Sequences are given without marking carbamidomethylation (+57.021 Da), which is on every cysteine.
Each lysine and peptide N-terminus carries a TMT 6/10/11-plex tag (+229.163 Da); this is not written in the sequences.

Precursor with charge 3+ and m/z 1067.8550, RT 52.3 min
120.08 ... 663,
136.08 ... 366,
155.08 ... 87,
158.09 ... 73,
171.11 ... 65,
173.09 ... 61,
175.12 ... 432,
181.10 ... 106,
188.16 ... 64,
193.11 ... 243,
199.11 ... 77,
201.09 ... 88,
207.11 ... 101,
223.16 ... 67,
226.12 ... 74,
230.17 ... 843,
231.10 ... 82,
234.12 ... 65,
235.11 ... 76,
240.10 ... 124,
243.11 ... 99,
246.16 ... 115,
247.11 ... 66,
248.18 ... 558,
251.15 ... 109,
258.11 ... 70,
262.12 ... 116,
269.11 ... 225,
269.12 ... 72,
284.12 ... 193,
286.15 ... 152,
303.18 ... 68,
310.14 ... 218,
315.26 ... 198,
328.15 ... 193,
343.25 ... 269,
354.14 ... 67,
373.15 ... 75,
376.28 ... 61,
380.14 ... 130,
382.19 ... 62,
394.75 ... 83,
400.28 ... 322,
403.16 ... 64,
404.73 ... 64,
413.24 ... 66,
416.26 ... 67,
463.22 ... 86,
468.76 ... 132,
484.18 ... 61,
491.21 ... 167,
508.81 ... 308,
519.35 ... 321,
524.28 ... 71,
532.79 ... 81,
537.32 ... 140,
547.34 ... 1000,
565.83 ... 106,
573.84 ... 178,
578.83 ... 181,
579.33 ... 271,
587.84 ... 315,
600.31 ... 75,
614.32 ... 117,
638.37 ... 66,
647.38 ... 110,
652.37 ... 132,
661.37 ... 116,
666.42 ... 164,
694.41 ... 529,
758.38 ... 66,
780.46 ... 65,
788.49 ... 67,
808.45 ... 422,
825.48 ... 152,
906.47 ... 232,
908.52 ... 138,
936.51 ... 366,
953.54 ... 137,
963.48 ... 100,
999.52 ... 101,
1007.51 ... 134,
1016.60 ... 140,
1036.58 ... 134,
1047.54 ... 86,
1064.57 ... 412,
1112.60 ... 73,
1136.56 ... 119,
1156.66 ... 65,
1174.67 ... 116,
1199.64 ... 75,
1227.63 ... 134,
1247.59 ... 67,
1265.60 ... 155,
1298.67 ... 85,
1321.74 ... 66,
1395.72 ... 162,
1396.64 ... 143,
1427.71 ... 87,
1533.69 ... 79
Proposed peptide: IGFFNQQYAEQLHMEETPTEYLQR
Match confidence: 99%
Alternative assignments: none found
Error: -0.3 ppm | Share of listed intensity explained: 66% | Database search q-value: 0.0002 | Measured neutral mass: 3200.543 Da | Residues the ladder does not order: Q11-L12, P18-T19
Ion assignments:
120.08,F immonium
136.08,Y immonium
158.09,y1-NH3
171.11,int. TP-CO
173.09,int. AE-CO
175.12,y1
181.10,int. TP-H2O
199.11,int. TP
201.09,int. AE
207.11,int. YA-CO
223.16,int. LH-CO
230.17,tag ion
231.10,int. ET
234.12,int. FN-CO
235.11,int. YA
240.10,int. EQ-H2O
243.11,int. NQ
251.15,int. LH
258.11,int. EQ
262.12,int. FN
269.11,int. HM
286.15,y2-NH3
303.18,y2
310.14,int. ETP-H2O
315.26,a1
328.15,int. ETP
343.25,b1
382.19,int. LHM
400.28,b2
416.26,y3
491.21,int. PTEY
519.35,a3
547.34,b3
579.33,y4
666.42,a4
694.41,b4
780.46,a5
808.45,b5
906.47,y7
908.52,a6
936.51,b6
1007.51,y8
1036.58,a7
1047.54,b7-NH3
1064.57,b7
1136.56,y9
1199.64,a8
1227.63,b8
1247.59,b19^2
1265.60,y10
1298.67,b9
1396.64,y11
1427.71,b10
1533.69,y12

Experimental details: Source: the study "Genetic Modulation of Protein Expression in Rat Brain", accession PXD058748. Derived from Rattus norvegicus. Recorded for this sample: material: whole brain. Cleaved with trypsin. Which instrument and fragmentation? Orbitrap Fusion and HCD.